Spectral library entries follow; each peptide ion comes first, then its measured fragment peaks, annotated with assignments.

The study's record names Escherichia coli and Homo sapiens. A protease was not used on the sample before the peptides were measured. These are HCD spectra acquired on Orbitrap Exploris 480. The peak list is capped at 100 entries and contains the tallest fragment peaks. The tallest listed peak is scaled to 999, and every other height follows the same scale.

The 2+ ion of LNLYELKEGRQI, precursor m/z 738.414
110.071=179
120.081=190
129.102=526
134.993=54
136.076=222 Imm-Y
141.102=34
155.082=27
159.092=56
159.113=44
169.097=28
173.129=27
183.113=102
183.148=39
186.124=33
187.071=25 internal EG
187.144=29
197.128=27
200.140=159 a2
211.108=124 b2-NH3
215.140=33
216.097=35
226.119=33
228.134=999 b2
242.151=36 y2-H2O
242.187=30 internal LK
243.136=27 y2-NH3
249.160=67 internal LY-CO
277.155=57 internal LY
293.113=73 internal YE
296.197=40
341.219=375 b3
391.199=52 internal NLY
406.198=102 internal LYE
422.258=30 y7^2
459.262=62
470.262=30
473.284=263 y4
476.288=48 a4
477.772=28 y8-H2O^2
486.777=32 y8^2
487.271=28
504.286=44 b4
520.238=75 internal NLYE
568.310=220 y9^2
584.320=26 y5-H2O
588.306=26
602.327=421 y5
605.335=27
608.841=30 b10^2
616.302=50 b5-NH3
617.335=44
624.852=224 y10^2
629.328=28
633.324=87 b5
637.834=33
659.363=29
664.355=36 b11-NH3^2
664.846=28
672.867=63 b11^2
673.362=100 y11-NH3^2
681.873=344 y11^2
687.359=69
695.372=34
701.384=30
713.397=50 y6-NH3
716.890=28
721.386=36
725.408=28
729.408=94 precursor-H2O^2
729.905=137 precursor-NH3^2
730.418=608 y6
735.887=28
746.419=36
826.479=34 y7-NH3
828.441=43
840.425=40
841.451=30
843.506=535 y7
859.465=41
876.457=29
878.964=54
888.475=36
922.480=33
943.485=40
954.538=66 y8-H2O
955.516=69 y8-NH3
972.548=621 y8
985.522=28
994.008=55
1003.546=50 b8
1004.532=34
1022.533=35
1051.026=38
1057.495=45
1117.596=28 y9-H2O
1118.586=47 y9-NH3
1135.611=605 y9
1248.697=195 y10
1362.733=38 y11
1373.703=32
Certainty: 0.99

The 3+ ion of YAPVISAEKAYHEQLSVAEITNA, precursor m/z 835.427
110.071=369 Imm-H
120.081=364
124.039=127
129.066=108
129.102=773
134.993=164
136.076=999 Imm-Y
145.061=121
157.134=107
159.077=83 internal SA
159.092=128
169.061=88
169.134=516 internal PV-CO
170.045=382
171.077=89
173.092=122 internal AE-CO
173.129=92 internal IS-CO
183.150=203
185.165=163 internal VI-CO
186.088=176 y2-H2O
187.072=595 y2-NH3
187.144=140 internal IT-CO
197.129=782 internal PV
198.088=90 internal TN-H2O
201.087=271 internal AE
201.123=99 internal IS
204.098=811 y2
207.113=606 a2
213.160=130 internal VI
215.139=251 internal IT
216.098=554 internal TN
217.080=113
235.108=387 b2
242.114=142
268.166=88 internal APV
288.119=430 y3-NH3
305.146=435 y3
308.162=93
310.213=264 internal PVI
332.161=186 b3
401.203=100 y4-NH3
403.235=117 a4
431.230=276 b4
516.320=85 a5
544.315=250 b5
597.324=87 b11^2
613.328=82 b6-H2O
677.343=188
684.368=84 b7-H2O
689.697=93
690.032=138
733.886=220
751.722=84
765.390=82
768.400=249
777.399=262
794.398=208 b14^2
812.925=88
813.434=111
817.929=321
826.432=101
826.936=324
829.421=173 precursor-H2O^3
831.442=129
850.938=301 b15^2
853.451=103
862.456=489
870.454=105
885.451=282 b16-H2O^2
894.453=397 b16^2
913.479=108
918.470=130
926.977=783
929.977=99
930.488=138
934.983=313 b17-H2O^2
943.983=224 b17^2
959.514=99 b9
962.489=97
963.487=135
970.497=92 b18-H2O^2
979.504=468 b18^2
983.525=119
1004.092=120
1012.456=117
1025.543=107
1030.035=118
1030.537=182
1035.010=88 b19-H2O^2
1035.529=91 b19-NH3^2
1044.030=933 b19^2
1047.611=88
1055.547=102
1100.574=129 b20^2
1142.582=95 b21-NH3^2
1157.568=91 y11-NH3
1256.632=105
1414.683=88
1543.748=128
1656.831=103 y15-NH3
Certainty: 0.99

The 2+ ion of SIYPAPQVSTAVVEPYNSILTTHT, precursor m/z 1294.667
110.071=107 Imm-H
115.087=42
127.400=43
129.102=48
134.994=59
136.076=346 Imm-Y
141.102=51 internal PA-CO
169.097=97 internal PA
173.128=180 a2
198.123=47 internal PQ-CO
201.123=251 b2
226.119=479 internal PQ
239.114=112 y2-H2O
257.124=209 y2
261.123=94 internal YP
297.193=57
319.165=51
325.187=482 internal PQV
332.160=213 internal YPA
340.160=51 y3-H2O
358.173=113 y3
364.187=199 b3
394.209=327 internal PAPQ
402.201=77
412.220=163 internal PQVS
443.229=53 b4-H2O
459.218=186 y4
461.240=147 b4
465.284=78
477.249=47
493.277=322 internal PAPQV
495.256=62
513.268=46 internal PQVST
532.274=68 b5
557.265=75
566.294=93
572.304=246 y5
573.316=47
580.310=114 internal PAPQVS
584.304=189 internal PQVSTA
656.342=70
663.347=45
665.364=52
681.352=51
683.373=211
685.390=69 y6
688.366=83 internal PYNSIL
734.384=87
752.393=126
757.394=57 b7
772.416=126 y7
782.442=140
838.448=54 b8-H2O
851.463=198
856.455=112 b8
886.463=109 y8
911.484=160
915.473=46
916.474=54 y17^2
950.532=139
1009.524=47
1011.515=57
1014.526=57
1020.042=51
1020.524=86 y19-NH3^2
1027.524=73
1029.036=186 y19^2
1029.532=274 y19^2+i
1049.534=46 y9
1079.573=152
1104.568=58 y21-NH3^2
1113.082=159 y21^2
1113.577=251 y21^2+i
1115.587=50
1128.567=97 y10-H2O
1146.578=999 y10
1194.608=167 y22^2
1214.646=51 b12
1242.628=79 y23-NH3^2
1243.658=43
1257.614=168 y11-H2O
1259.605=48
1275.623=560 y11
1356.693=60 y12-H2O
1357.680=55
1374.691=589 y12
1455.749=42 y13-H2O
1473.760=356 y13
1544.796=241 y14
1645.854=183 y15
1646.837=153
1647.819=54
1714.864=47 y16-H2O
1715.847=56 y16-NH3
1732.887=419 y16
1733.868=410
1734.841=136
1831.944=134 y17
2057.041=173 y19
2058.997=87
Certainty: 0.99

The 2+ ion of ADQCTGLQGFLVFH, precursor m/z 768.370
110.071=452 Imm-H
115.087=64
120.081=778 Imm-F
129.067=70
129.103=999
130.065=58
132.102=61
133.061=55
134.994=212
136.076=651
141.066=108
141.103=69
143.118=74
155.082=65
156.077=538 y1
157.096=55
159.077=146 a2
159.092=165
167.020=55
169.098=73
169.134=82
171.114=95
173.129=147
177.103=80
183.114=62
183.149=159
185.092=59
185.165=78
186.088=97
186.124=74
187.072=212 b2
187.144=101
197.129=100
199.108=110
200.140=71
201.088=66
201.124=141
205.099=64
211.144=68
212.103=56
213.160=58
215.049=86
215.140=101
226.119=86
226.155=59
227.104=93
228.135=69
229.119=65
232.076=82
240.135=69
242.151=68
243.135=55
244.094=153
251.105=60
260.107=65
285.131=69
303.145=448 y2
315.131=159 b3
318.183=68 internal GFL
333.162=59
373.120=76
402.215=199 y3
417.252=66 internal GFLV
418.138=57 b4
429.210=57
449.755=80
494.302=59
515.302=125 y4
528.285=71
585.329=64
662.378=73
666.336=55 y12-H2O^2
715.426=65
718.411=55
719.391=352 y6
740.426=62
816.462=58
829.441=93
830.423=216 y7-NH3
847.450=147 y7
864.454=66
878.476=56
883.449=62
884.466=60
892.466=55
902.463=57
920.482=59
940.494=62
951.504=66
960.534=96 y8
989.530=60
1001.537=54
1013.028=64
1017.555=258 y9
1040.582=111
1041.587=161
1042.573=61
1118.602=209 y10
1169.645=54
1221.613=159 y11
Certainty: 0.99

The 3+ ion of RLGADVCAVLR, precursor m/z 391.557
110.071=130
112.087=26 Imm-R-NH3
118.998=55
120.066=120
120.081=246
129.102=448
130.065=23
132.102=70
134.993=87
136.076=237
141.102=24
143.118=91
147.058=59
149.023=309
153.004=22
156.077=30
157.133=51
158.093=25 y1-NH3
159.092=55
167.034=70
169.097=21
169.134=29
171.113=44
173.128=115
175.054=25
175.119=136 y1
183.114=23
183.149=41
186.124=39
187.108=24
187.144=34
188.070=56
197.128=73
199.180=72
201.123=78
215.139=25
217.135=28
228.172=23
233.042=32
243.108=21
249.160=37
255.145=40
271.176=84 y2-NH3
274.121=34 internal VCA
283.164=33
285.200=23
288.203=158 y2
307.201=23
318.700=103
319.197=47
327.212=44 b3
327.704=42
332.697=71
342.058=42
343.052=29
370.255=33 a4
372.685=72
379.198=21
382.233=31
385.223=30
387.271=218 y3
388.211=25 y7^2
398.251=87 b4
399.220=120
417.261=23
441.297=61
450.745=40
458.308=314 y4
464.743=63
496.247=41 b5-NH3
498.309=24
507.290=58
513.277=999 b5
515.293=27
521.289=25
521.838=50
540.327=24
561.318=559 y5
566.304=90
583.329=43
584.344=24
587.335=49
597.374=38
612.346=187 b6
637.385=52
647.318=23
654.408=119
660.385=38 y6
664.389=37
665.376=83
681.374=27
682.400=172
684.400=26
687.367=25
715.355=90 b7
744.368=78
758.395=30 a8
775.411=88 y7
786.394=32 b8
888.498=24
Certainty: 0.99